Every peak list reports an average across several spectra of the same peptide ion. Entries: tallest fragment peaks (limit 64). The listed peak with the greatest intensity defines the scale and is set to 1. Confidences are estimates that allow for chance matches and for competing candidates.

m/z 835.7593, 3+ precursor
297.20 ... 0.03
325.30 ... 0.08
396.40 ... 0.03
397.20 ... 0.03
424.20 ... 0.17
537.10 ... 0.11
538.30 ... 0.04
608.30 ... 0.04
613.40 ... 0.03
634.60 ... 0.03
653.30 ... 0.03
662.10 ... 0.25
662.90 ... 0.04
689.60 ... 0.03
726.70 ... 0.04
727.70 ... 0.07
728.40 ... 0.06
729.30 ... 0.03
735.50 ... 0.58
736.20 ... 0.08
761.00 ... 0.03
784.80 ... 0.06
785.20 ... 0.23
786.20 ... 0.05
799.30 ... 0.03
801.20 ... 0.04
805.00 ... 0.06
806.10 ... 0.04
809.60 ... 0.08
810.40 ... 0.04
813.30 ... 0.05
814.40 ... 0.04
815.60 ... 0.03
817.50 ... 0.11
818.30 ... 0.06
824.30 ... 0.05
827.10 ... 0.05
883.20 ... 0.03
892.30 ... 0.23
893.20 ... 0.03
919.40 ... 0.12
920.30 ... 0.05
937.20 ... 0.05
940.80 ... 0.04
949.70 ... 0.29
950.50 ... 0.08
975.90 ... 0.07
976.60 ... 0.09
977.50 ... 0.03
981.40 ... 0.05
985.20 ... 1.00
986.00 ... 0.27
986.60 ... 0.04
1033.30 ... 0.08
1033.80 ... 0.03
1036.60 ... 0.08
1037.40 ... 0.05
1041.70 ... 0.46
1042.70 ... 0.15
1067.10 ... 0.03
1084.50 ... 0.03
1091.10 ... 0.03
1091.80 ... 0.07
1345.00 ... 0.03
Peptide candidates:
1. E(pyro)NVVIADTLVFPSHQGGANHVYR [very high]
Mods: cyclisation to pyroglutamate on E1
Formula: C112H169N33O33
Cleavages seen: 10 of 22
Assignments:
m/z 297.20: a(3)
m/z 325.30: b(3)
m/z 424.20: b(4)
m/z 537.10: b(5)
m/z 608.30: b(6)
m/z 613.40: y(11)^2+
m/z 662.10: y(12)^2+
m/z 735.50: y(13)^2+
m/z 785.20: y(14)^2+
m/z 824.30: b(8)
m/z 892.30: y(16)^2+
m/z 919.40: b(9)-H2O
m/z 920.30: b(9)-H2O iso1
m/z 949.70: y(17)^2+
m/z 985.20: y(18)^2+
m/z 1036.60: b(10)
m/z 1037.40: b(10) iso1
m/z 1041.70: y(19)^2+
m/z 1091.10: y(20)^2+

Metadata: Source organism: Schizosaccharomyces pombe. For these spectra the fragmentation method was CID. Fragment m/z values are accurate only to about 0.5.